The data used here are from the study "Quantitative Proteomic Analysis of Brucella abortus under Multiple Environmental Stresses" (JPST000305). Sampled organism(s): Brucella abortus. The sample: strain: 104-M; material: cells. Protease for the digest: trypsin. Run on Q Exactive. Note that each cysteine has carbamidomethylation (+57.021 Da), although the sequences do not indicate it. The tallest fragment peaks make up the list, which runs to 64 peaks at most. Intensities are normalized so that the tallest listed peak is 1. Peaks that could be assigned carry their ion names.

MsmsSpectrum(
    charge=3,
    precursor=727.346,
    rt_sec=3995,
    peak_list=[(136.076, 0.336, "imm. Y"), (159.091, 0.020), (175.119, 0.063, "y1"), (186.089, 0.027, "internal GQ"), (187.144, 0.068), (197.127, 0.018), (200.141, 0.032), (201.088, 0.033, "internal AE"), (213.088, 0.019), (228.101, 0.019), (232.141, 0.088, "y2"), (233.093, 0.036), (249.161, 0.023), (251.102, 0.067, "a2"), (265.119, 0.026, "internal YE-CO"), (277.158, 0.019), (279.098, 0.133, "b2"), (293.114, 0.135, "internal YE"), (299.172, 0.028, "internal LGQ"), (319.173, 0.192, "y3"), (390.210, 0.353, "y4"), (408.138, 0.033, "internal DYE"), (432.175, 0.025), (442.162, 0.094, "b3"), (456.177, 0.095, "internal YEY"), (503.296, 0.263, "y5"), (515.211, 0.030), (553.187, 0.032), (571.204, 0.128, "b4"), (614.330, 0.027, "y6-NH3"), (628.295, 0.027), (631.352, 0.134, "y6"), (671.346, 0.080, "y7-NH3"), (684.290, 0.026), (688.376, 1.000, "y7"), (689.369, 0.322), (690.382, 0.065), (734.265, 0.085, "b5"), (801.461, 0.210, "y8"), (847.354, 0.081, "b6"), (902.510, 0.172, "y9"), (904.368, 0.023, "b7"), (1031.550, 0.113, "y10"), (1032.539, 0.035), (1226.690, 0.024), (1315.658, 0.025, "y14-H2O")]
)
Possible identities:
1. YDYEYLGSSAETLGQLASGR (prob. 0.99)
Modifications: none | Explained intensity: 83% | Taxon: Brucella abortus | Neutral mass: 2179.016 Da | Residues the ladder does not order: Y1-D2, S8-A10